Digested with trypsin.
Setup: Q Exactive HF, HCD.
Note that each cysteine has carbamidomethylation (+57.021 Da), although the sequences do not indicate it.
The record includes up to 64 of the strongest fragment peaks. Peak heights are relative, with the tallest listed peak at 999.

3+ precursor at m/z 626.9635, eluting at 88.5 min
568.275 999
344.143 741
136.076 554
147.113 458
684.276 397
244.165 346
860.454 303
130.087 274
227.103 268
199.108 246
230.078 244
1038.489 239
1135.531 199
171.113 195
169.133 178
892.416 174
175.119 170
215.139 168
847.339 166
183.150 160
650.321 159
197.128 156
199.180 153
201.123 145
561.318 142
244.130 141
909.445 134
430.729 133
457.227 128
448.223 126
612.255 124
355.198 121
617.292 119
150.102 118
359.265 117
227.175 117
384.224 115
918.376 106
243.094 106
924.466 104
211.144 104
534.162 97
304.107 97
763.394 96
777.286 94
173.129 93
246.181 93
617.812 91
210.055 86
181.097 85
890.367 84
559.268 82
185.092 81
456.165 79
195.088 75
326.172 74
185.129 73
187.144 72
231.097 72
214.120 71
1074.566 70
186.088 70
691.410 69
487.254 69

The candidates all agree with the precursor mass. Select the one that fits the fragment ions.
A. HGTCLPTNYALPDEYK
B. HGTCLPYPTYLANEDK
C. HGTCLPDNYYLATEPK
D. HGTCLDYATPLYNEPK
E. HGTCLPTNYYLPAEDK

The answer is D, HGTCLDYATPLYNEPK.

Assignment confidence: 0.99
Matched peaks: 130.087 = y1-NH3, 136.076 = immonium Y, 147.113 = y1, 195.088 = b2, 244.130 = y4++, 244.165 = y2, 355.198 = y3-H2O, 430.729 = y7++, 456.165 = b4, 487.254 = y4, 617.292 = internal PLYNE, 650.321 = y5, 684.276 = b6, 763.394 = y6, 847.339 = b7, 860.454 = y7, 918.376 = b8